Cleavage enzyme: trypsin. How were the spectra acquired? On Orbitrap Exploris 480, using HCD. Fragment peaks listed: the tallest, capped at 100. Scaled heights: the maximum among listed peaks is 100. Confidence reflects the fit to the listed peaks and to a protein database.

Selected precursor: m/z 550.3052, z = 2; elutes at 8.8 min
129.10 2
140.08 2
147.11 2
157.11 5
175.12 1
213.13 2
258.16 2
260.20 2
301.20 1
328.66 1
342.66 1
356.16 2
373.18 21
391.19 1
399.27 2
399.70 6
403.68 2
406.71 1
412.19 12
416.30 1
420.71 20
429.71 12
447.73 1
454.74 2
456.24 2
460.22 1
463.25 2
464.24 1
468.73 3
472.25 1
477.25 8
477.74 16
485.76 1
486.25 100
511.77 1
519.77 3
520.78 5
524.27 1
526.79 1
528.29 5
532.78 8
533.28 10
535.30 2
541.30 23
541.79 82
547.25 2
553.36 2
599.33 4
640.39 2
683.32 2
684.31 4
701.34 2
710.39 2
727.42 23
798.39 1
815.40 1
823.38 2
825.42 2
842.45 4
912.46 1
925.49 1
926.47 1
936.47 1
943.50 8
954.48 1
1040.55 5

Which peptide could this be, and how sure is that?
RTDSSHRLK (high, 90%)

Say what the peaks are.
541.79 precursor-NH3 2+, 541.30 precursor-H2O 2+, 727.42 y6, 373.18 b3, 420.71 b7 2+, 412.19 b7-NH3 2+, 477.25 b8 2+, 943.50 y8, 842.45 y7, 684.31 b6, 468.73 b8-NH3 2+, 129.10 y1-H2O, 463.25 y8-H2O 2+, 710.39 y6-NH3, 260.20 y2, 258.16 b2, 147.11 y1, 547.25 b5, 553.36 y4, 640.39 y5, 356.16 b3-NH3, 823.38 b7-NH3, 825.42 y7-NH3, 399.27 y3-NH3, 472.25 y8 2+, 925.49 y8-H2O, 460.22 b4, 416.30 y3, 342.66 b6 2+, 926.47 y8-NH3, 936.47 b8-NH3